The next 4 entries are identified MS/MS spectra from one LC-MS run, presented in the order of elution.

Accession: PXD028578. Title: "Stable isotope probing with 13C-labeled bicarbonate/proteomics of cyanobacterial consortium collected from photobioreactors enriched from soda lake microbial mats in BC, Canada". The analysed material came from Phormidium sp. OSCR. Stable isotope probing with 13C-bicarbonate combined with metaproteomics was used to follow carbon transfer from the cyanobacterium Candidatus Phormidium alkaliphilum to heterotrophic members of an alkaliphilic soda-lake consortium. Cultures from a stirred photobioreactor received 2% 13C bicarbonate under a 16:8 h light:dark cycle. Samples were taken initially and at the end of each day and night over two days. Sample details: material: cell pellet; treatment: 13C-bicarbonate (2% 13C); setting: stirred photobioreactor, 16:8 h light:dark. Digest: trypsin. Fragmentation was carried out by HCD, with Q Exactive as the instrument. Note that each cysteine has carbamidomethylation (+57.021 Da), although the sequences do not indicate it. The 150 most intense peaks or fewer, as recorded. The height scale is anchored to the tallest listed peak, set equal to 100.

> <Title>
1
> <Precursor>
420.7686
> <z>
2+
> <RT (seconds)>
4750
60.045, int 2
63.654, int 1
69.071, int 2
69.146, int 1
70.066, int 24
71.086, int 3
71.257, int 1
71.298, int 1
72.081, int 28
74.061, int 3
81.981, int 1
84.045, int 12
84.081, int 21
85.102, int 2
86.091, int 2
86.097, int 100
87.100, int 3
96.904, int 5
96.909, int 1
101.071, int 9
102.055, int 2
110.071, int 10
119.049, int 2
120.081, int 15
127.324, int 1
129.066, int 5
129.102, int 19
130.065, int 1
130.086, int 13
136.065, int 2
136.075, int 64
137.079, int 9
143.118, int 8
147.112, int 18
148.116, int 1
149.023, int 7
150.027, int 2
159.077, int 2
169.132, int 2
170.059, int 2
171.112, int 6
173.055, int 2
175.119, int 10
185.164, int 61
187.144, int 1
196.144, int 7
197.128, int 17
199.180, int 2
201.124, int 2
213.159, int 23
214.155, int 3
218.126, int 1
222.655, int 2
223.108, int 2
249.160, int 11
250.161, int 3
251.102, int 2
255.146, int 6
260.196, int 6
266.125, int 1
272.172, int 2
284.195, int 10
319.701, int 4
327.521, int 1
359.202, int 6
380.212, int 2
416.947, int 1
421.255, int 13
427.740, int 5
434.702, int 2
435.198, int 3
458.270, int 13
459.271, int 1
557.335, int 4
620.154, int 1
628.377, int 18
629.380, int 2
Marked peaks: 175.12 y1 | 272.17 y2 | 359.20 y3 | 458.27 y4 | 557.34 y5 | 628.38 y6 | 213.16 b2 | 284.20 b3 | 255.15 y2-NH3 | 185.16 a2 | 143.12 VA-CO internal | 171.11 VA internal | 60.05 immonium S | 70.07 immonium P | 72.08 immonium V | 86.10 immonium L/I | 87.10 immonium L/I M+1 | 459.27 y4 M+1 | 629.38 y6 M+1
Leading candidate: IVAVVSPR
Estimated confidence: 99%
Elemental formula: C38H69N11O10
Calculated mass: 839.5229 Da
Precursor error: -0.3 ppm
Bond coverage: 6 of 7
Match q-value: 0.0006

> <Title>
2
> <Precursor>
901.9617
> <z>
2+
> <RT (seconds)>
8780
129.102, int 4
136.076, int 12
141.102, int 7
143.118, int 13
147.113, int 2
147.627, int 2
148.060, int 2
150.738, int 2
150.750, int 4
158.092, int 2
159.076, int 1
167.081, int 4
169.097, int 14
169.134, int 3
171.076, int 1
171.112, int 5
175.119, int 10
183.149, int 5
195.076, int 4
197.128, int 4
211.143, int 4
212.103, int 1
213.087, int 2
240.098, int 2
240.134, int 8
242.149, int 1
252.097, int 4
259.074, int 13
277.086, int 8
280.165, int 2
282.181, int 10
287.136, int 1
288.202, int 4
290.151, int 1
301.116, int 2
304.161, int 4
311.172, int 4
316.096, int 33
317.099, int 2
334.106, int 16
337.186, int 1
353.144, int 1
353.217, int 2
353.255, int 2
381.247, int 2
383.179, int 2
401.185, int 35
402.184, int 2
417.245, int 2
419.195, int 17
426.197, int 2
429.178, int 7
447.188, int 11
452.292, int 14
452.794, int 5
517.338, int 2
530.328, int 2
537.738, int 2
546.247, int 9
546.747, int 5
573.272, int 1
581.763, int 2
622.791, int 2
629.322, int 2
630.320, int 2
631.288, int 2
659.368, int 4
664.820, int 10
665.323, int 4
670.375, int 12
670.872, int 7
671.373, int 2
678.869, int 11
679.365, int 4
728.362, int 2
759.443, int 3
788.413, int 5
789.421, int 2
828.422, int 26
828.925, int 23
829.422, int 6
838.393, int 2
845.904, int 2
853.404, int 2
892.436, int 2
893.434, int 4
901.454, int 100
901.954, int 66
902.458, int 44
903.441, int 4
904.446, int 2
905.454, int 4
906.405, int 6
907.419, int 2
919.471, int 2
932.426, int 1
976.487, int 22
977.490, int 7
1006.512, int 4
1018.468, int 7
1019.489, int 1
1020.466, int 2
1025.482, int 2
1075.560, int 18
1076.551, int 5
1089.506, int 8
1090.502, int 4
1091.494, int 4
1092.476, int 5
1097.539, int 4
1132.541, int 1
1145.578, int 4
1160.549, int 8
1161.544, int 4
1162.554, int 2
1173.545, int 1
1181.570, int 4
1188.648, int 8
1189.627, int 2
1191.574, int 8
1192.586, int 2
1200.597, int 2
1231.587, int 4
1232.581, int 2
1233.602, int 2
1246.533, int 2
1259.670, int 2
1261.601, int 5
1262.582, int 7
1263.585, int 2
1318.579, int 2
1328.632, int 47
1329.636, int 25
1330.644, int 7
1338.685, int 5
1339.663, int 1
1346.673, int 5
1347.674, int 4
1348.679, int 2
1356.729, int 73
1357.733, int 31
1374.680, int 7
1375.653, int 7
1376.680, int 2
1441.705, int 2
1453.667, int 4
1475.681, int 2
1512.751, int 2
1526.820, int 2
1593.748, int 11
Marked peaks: 147.11 y1 | 517.34 y5 | 759.44 y8 | 919.47 y9 | 976.49 y10 | 1075.56 y11 | 1188.65 y12 | 1259.67 y13 | 1356.73 y14 | 678.87 y14 2+ | 1526.82 y16 | 277.09 b2 | 334.11 b3 | 447.19 b4 | 728.36 b7 | 129.10 y1-H2O | 828.42 y17-H2O 2+ | 213.09 b2-CH4SO | 259.07 b2-H2O | 316.10 b3-H2O | 429.18 b4-H2O | 419.20 a4 | 893.43 prec-NH3 2+ | 901.95 prec 2+ | 282.18 IPA internal | 287.14 NAT internal | 381.25 PAIV internal | 317.10 b3-H2O M+1 | 679.37 y14 2+ M+1 | 828.93 y17-H2O 2+ M+1 | 829.42 y17-H2O 2+ M+2 | 902.46 prec 2+ M+1 | 977.49 y10 M+1 | 1357.73 y14 M+1
Leading candidate: EM(+15.99)GIPAIVGCGNATGVLK
Estimated confidence: 99%
Elemental formula: C76H131N21O25S2
Calculated mass: 1801.9066 Da
Precursor error: +1.2 ppm
Bond coverage: 11 of 17
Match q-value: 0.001

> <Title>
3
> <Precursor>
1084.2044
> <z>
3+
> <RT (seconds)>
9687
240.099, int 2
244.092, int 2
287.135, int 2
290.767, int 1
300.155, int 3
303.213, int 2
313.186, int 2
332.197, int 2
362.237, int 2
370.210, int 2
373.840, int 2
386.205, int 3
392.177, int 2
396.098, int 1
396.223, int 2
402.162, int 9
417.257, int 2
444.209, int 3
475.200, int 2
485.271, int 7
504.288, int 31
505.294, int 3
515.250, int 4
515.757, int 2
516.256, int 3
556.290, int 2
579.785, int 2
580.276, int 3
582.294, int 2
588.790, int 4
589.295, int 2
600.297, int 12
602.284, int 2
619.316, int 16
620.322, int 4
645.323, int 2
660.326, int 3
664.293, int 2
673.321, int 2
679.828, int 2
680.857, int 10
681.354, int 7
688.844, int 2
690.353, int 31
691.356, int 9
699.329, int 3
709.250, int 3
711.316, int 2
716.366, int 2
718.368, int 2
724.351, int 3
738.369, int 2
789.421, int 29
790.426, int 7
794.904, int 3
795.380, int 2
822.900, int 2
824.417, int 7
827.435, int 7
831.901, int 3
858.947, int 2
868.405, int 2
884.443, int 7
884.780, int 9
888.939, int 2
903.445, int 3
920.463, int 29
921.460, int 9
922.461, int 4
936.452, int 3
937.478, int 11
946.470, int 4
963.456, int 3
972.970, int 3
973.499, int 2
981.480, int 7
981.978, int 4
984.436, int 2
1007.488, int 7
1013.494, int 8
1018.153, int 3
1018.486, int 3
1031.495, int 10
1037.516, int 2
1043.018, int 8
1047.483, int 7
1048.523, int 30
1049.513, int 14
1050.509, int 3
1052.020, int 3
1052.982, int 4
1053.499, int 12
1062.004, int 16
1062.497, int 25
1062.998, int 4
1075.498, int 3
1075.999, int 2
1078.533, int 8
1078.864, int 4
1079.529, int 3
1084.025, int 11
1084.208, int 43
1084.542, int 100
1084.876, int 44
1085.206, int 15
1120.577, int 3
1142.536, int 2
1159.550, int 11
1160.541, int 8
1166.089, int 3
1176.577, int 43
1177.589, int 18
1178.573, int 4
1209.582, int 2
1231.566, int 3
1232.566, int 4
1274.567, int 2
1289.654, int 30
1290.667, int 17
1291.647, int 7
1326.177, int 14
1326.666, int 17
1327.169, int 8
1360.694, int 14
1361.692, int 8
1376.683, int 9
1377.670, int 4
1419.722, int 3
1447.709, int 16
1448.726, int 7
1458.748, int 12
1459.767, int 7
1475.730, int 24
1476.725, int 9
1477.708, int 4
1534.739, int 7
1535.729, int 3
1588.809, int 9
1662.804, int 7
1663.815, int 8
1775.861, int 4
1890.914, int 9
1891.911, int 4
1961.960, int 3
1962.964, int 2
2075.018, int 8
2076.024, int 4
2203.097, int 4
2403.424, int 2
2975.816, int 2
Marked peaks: 303.21 y2 | 417.26 y3 | 504.29 y4 | 619.32 y5 | 690.35 y6 | 789.42 y7 | 920.46 y8 | 1048.52 y9 | 1360.69 y12 | 680.86 y12 2+ | 1475.73 y13 | 738.37 y13 2+ | 1588.81 y14 | 794.90 y14 2+ | 858.95 y15 2+ | 1326.18 y24 2+ | 485.27 b5 | 600.30 b6 | 827.44 b8 | 884.44 b9 | 1013.49 b10 | 1176.58 b11 | 588.79 b11 2+ | 1289.65 b12 | 645.32 b12 2+ | 1376.68 b13 | 688.84 b13 2+ | 1447.71 b14 | 724.35 b14 2+ | 1534.74 b15 | 1662.80 b16 | 831.90 b16 2+ | 1775.86 b17 | 1890.91 b18 | 1961.96 b19 | 981.48 b19 2+ | 2075.02 b20 | 2203.10 b21 | 1166.09 b22 2+ | 602.28 y5-NH3 | 673.32 y6-NH3 | 386.21 y7-H2O 2+ | 903.45 y8-NH3 | 1031.50 y9-NH3 | 396.22 b4-H2O | 582.29 b6-H2O | 1159.55 b11-NH3 | 579.79 b11-H2O 2+ | 580.28 b11-NH3 2+ | 679.83 b13-H2O 2+ | 822.90 b16-H2O 2+ | 972.97 b19-NH3 2+ | 1419.72 a14 | 1078.53 prec-NH3 3+ | 1084.21 prec 3+ | 287.14 SQA internal | 300.16 LDA internal | 313.19 ALQ internal | 370.21 LQQ internal | 402.16 SQAD internal | 444.21 SQLD internal | 505.29 y4 M+1 | 589.30 b11 2+ M+1 | 620.32 y5 M+1 | 681.35 y12 2+ M+1 | 691.36 y6 M+1 | 790.43 y7 M+1 | 921.46 y8 M+1 | 922.46 y8 M+2 | 981.98 b19 2+ M+1 | 1078.86 prec-NH3 3+ M+1 | 1084.54 prec 3+ M+1 | 1084.88 prec 3+ M+2 | 1085.21 prec 3+ M+3 | 1177.59 b11 M+1 | 1290.67 b12 M+1 | 1361.69 y12 M+1 | 1476.73 y13 M+1 | 1663.82 b16 M+1 | 1891.91 b18 M+1 | 1962.96 b19 M+1 | 2076.02 b20 M+1
Leading candidate: VVSQADARGEYLSASQLDALQQMVADSNKR
Estimated confidence: 99%
Elemental formula: C135H224N42O49S
Calculated mass: 3249.6048 Da
Precursor error: -4.1 ppm
Bond coverage: 23 of 29
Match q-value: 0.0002

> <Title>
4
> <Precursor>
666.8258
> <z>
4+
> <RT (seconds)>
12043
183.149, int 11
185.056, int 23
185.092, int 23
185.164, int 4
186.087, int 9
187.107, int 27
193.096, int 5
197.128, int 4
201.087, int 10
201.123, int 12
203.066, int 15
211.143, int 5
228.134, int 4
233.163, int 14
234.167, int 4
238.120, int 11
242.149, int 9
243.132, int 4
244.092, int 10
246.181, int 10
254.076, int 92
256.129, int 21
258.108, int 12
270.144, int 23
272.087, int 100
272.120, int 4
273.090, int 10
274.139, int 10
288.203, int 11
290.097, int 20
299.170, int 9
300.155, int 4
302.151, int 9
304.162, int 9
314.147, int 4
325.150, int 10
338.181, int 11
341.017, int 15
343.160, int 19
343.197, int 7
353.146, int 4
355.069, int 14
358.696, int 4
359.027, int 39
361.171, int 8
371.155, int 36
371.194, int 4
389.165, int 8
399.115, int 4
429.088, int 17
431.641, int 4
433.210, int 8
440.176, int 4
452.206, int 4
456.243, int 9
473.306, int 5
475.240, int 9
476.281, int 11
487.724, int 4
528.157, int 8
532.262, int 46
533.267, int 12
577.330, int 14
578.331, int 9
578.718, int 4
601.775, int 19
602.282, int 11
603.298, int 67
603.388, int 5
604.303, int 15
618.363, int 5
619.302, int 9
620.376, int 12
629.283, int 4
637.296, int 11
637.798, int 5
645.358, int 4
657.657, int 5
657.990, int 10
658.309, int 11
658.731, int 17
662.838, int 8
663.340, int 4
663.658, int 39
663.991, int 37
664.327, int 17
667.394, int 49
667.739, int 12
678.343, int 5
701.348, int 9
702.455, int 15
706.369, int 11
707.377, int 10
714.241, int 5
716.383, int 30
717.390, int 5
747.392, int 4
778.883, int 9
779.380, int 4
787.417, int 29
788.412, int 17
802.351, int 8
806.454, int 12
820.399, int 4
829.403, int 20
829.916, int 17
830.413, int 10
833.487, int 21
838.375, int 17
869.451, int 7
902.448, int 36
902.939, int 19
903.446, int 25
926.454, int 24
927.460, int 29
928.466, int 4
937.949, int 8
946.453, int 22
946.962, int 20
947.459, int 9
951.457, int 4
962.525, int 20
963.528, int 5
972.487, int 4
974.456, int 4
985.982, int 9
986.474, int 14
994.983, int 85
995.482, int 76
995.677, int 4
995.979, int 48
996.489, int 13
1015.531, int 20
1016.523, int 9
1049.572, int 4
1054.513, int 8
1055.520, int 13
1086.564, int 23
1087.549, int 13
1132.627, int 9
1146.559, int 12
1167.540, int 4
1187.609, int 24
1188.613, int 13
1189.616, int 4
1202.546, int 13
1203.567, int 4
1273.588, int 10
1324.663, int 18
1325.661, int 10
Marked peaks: 338.18 y2 | 475.24 y3 | 238.12 y3 2+ | 532.26 y4 | 603.30 y5 | 302.15 y5 2+ | 716.38 y6 | 358.70 y6 2+ | 787.42 y7 | 902.45 y8 | 1015.53 y9 | 1086.56 y10 | 1187.61 y11 | 1324.66 y12 | 662.84 y12 2+ | 778.88 y14 2+ | 829.40 y15 2+ | 946.45 y17 2+ | 994.98 y18 2+ | 663.66 y18 3+ | 701.35 y19 3+ | 203.07 b2 | 290.10 b3 | 389.17 b4 | 820.40 y15-H2O 2+ | 937.95 y17-NH3 2+ | 985.98 y18-H2O 2+ | 986.47 y18-NH3 2+ | 185.06 b2-H2O | 272.09 b3-H2O | 371.16 b4-H2O | 658.31 b7-H2O | 361.17 a4 | 183.15 LP-CO internal | 185.09 PS internal | 187.11 SV internal | 201.12 SL internal | 211.14 LP internal | 242.15 LAG internal | 256.13 SSV-H2O internal | 274.14 SSV internal | 300.16 ALD internal | 371.19 ALDA internal | 433.21 PSFT internal | 273.09 b3-H2O M+1 | 533.27 y4 M+1 | 604.30 y5 M+1 | 663.34 y12 2+ M+1 | 663.99 y18 3+ M+1 | 664.33 y18 3+ M+2 | 717.39 y6 M+1 | 779.38 y14 2+ M+1 | 903.45 y8 M+1 | 946.96 y17 2+ M+1 | 947.46 y17 2+ M+2 | 995.48 y18 2+ M+1 | 995.98 y18 2+ M+2 | 996.49 y18 2+ M+3 | 1188.61 y11 M+1 | 1189.62 y11 M+2 | 1325.66 y12 M+1
Leading candidate: DSSVSSLPSFTTMHTALDALAGHYR
Estimated confidence: 99%
Elemental formula: C115H178N32O39S
Calculated mass: 2663.2650 Da
Precursor error: +3.4 ppm
Bond coverage: 19 of 24
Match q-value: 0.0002